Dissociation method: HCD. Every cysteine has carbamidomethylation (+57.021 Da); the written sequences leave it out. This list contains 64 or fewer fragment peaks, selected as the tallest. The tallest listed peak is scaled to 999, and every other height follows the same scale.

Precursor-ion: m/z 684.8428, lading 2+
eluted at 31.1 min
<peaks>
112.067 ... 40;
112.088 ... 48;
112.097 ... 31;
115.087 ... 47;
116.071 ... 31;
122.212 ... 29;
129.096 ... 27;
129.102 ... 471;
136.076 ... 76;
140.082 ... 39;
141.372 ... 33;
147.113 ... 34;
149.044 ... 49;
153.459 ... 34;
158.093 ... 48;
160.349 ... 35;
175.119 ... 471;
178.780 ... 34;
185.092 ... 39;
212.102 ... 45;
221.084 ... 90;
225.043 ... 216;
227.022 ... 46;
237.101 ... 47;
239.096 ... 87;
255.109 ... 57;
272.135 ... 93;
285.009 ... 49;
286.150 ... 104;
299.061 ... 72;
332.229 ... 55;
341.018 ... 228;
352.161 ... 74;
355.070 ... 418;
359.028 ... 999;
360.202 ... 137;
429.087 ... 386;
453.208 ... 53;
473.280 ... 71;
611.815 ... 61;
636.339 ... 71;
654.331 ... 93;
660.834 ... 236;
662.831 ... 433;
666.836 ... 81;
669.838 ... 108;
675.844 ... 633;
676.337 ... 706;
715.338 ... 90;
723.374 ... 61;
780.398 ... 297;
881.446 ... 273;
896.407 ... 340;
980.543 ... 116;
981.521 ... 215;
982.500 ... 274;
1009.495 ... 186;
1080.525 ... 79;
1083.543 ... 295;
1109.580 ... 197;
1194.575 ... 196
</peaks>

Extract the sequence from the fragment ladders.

The precursor appears at m/z 684.8428 with charge 2+; its neutral mass is 1367.671 Da.

y series, C-terminal residue first, counted from water plus a proton (19.018):
y1 175.119: +156.101 = R
y3 360.202: +185.083 = a mass that would fit A + N, or G + Q
y4 473.280: +113.078 = L/I
y5 636.339: +163.059 = Y
y6 723.374: +87.035 = S
y7 780.398: +57.024 = G
y8 881.446: +101.048 = T
y9 982.500: +101.054 = T
y10 1083.543: +101.043 = T
From the final y ion to the full peptide (MH+): 285.14 = a mass that would fit E + R, or V + W

b series (read from the N-terminus; start 1.007, a proton):
b2 286.150: +285.143 = a mass that would fit E + R, or V + W
b ion 896.407: +610.257 = residues left unassigned
b ion 1009.495: +113.088 = L/I
b ion 1080.525: +71.030 = A
b ion 1194.575: +114.050 = N
End of the b ladder to MH+ - H2O: 156.09 = R

These singly charged ions give only part of the sequence: <285.143>TTTGSYLANR. Read L as L or I.

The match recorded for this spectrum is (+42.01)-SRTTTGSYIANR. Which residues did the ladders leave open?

- (+42.01)-SR: calculated 285.144, observed 285.143
Total: 1367.679 Da calculated, 1367.671 Da from the precursor.

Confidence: 0.90
What each peak is: 112.088 = immonium R-NH3 | 136.076 = immonium Y | 158.093 = y(1)-NH3 | 175.119 = y(1) | 272.135 = y(2)-NH3 | 286.150 = b(2) | 360.202 = y(3) | 473.280 = y(4) | 611.815 = y(11)-NH3²⁺ | 636.339 = y(5) | 675.844 = parent-H2O²⁺ | 676.337 = parent-NH3²⁺ | 715.338 = b(7)-H2O | 723.374 = y(6) | 780.398 = y(7) | 881.446 = y(8) | 896.407 = b(8) | 982.500 = y(9) | 1009.495 = b(9) | 1080.525 = b(10) | 1083.543 = y(10) | 1194.575 = b(11)